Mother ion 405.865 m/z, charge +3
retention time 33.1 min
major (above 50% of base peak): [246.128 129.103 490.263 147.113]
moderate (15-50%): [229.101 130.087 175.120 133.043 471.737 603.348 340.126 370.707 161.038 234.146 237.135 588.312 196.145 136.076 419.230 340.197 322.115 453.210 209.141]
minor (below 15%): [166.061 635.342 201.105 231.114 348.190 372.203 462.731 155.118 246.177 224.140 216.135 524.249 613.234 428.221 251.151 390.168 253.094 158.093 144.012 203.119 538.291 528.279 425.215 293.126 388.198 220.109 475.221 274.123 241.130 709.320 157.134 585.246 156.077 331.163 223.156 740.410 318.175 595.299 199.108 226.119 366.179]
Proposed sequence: C[Carbamidomethyl]ISDHLAANSK, 99%
Mods: carbamidomethylation on C1
Molecular formula: C49H82N16O18S
Calculated mass: 1214.5714 Da
Protein: Fibrohexamerin (P25, P04148)
Residues: 34-44
Measured neutral mass: 1214.573 Da
Fragment ions: a2 = 246.128, y1-H2O = 129.103, y5 = 490.263, y1 = 147.113, y1-NH3 = 130.087, a1 = 133.043, y9^2+ = 471.737, y6 = 603.348, internal-SDH = 340.126, y7^2+ = 370.707, y2 = 234.146, y4 = 419.230, internal-SDH-H2O = 322.115, internal-ISDH = 453.210, y3 = 348.190, y9-H2O^2+ = 462.731, y2-H2O = 216.135, y8^2+ = 428.221, internal-HL = 251.151, internal-DH = 253.094, y10^2+ = 528.279, b2 = 274.123, y3-NH3 = 331.163, internal-HL-CO = 223.156, y7 = 740.410, internal-DHL = 366.179

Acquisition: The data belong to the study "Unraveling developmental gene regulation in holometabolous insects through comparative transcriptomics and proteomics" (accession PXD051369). organism=Bombyx mori. Experimental condition: material: whole animal; time: pupa, day 3 post-pupation; stage: pupa. Proteins were proteolysed with trypsin. Tandem mass spectra were obtained on Orbitrap Exploris 480 by means of HCD fragmentation.